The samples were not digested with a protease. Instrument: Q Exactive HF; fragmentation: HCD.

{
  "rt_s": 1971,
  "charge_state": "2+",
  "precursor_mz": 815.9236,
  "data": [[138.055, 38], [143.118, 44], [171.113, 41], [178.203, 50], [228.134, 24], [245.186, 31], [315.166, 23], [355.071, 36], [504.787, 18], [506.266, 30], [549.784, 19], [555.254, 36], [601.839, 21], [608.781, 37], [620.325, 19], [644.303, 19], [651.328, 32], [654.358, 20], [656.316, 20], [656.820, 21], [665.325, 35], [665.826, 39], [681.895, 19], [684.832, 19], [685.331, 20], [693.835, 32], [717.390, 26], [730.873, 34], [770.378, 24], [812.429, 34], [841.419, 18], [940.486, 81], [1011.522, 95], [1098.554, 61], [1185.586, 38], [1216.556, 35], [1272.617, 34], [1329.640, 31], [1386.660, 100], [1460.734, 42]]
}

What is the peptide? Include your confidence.
AVPRTESAQASSSGGLL, 0.99

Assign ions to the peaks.
245.19 (y2) | 620.33 (y7) | 1460.73 (y15) | 730.87 (y15++) | 171.11 (b2) | 654.36 (b6) | 812.43 (b8) | 940.49 (b9) | 1011.52 (b10) | 506.27 (b10++) | 1098.55 (b11) | 549.78 (b11++) | 1185.59 (b12) | 1272.62 (b13) | 1329.64 (b14) | 665.33 (b14++) | 1386.66 (b15) | 693.84 (b15++) | 656.32 (b14-H2O++) | 684.83 (b15-H2O++) | 143.12 (a2) | 228.13 (int GGL) | 315.17 (int SGGL) | 656.82 (b14-H2O++ isotope) | 665.83 (b14++ isotope) | 685.33 (b15-H2O++ isotope)

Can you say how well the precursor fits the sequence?
By calculation the m/z is 815.9234, which means an error of +0.3 ppm.

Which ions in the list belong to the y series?
y2, y7 and y15.